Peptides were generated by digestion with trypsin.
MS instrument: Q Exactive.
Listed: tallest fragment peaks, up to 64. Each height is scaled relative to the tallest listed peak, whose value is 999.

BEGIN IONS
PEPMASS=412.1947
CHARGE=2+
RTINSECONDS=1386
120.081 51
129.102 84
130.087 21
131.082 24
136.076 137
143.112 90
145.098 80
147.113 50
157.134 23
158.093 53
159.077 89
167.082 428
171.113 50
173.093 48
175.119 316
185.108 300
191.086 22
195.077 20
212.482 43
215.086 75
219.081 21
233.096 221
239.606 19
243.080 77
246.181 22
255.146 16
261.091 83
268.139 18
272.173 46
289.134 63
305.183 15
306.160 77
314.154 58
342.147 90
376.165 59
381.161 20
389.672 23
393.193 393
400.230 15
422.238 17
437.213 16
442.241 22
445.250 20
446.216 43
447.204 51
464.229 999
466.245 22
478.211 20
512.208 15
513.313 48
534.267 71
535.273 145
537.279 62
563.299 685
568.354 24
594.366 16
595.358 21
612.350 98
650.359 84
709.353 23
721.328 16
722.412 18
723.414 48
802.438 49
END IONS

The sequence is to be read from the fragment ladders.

The neutral mass calculated from the precursor m/z 412.1947 and charge 2+ is 822.375 Da.

Start at 19.018 (water plus a proton) and follow the y series from the C-terminus:
y1 175.119: +156.101 = R
y2 306.160: +131.041 = M
y3 393.193: +87.033 = S
y4 464.229: +71.036 = A
y5 563.299: +99.070 = V
How far from the last y ion to MH+? 260.08 = a gap, perhaps E + M

The steps fix {260.08}VASMR, where a mass stands for residues that they leave open.

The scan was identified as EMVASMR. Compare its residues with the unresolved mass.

The gap of 260.08 is EM, calculated 260.083.
Total: 822.373 Da calculated, 822.375 Da from the precursor.

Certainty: high
Peak labels: y1 = 175.119, y2 = 306.160, y3 = 393.193, y4 = 464.229, y5 = 563.299, b2 = 261.091, y1-17 = 158.093, y2-17 = 289.134, y3-17 = 376.165, y4-18 = 446.216, y4-17 = 447.204, b2-18 = 243.080, b3-18 = 342.147, a2 = 233.096, int. AS-28 = 131.082, int. AS = 159.077, int. VA = 171.113, int. SM-28 = 191.086, int. SM = 219.081